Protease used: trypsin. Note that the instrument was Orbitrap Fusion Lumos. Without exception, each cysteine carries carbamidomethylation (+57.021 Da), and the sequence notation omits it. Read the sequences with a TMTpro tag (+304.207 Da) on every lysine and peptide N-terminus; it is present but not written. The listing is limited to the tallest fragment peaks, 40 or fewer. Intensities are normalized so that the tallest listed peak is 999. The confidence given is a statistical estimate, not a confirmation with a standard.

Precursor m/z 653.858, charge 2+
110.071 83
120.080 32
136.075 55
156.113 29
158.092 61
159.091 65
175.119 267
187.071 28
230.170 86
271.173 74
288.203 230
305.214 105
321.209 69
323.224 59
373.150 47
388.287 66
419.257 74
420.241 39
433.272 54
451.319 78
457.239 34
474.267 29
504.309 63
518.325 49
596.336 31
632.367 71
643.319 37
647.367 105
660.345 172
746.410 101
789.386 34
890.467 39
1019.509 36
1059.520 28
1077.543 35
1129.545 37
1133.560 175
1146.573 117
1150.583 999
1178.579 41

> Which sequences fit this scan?
1. NVEWGEIR (prob. 0.99)

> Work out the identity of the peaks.
175.119 → y1
288.203 → y2
474.267 → y4
660.345 → y5
789.386 → y6
419.257 → b1
518.325 → b2
647.367 → b3
890.467 → b5
1019.509 → b6
158.092 → y1-NH3
271.173 → y2-NH3
457.239 → y4-NH3
643.319 → y5-NH3
373.150 → int EWG
159.091 → Imm-W
305.214 → cleaved tag

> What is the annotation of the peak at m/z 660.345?
m/z 660.345: y5, the last 5 residues (WGEIR), charge 1+.

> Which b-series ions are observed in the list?
b1, b2, b3, b5 and b6.

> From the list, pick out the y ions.
y1, y2, y4, y5 and y6.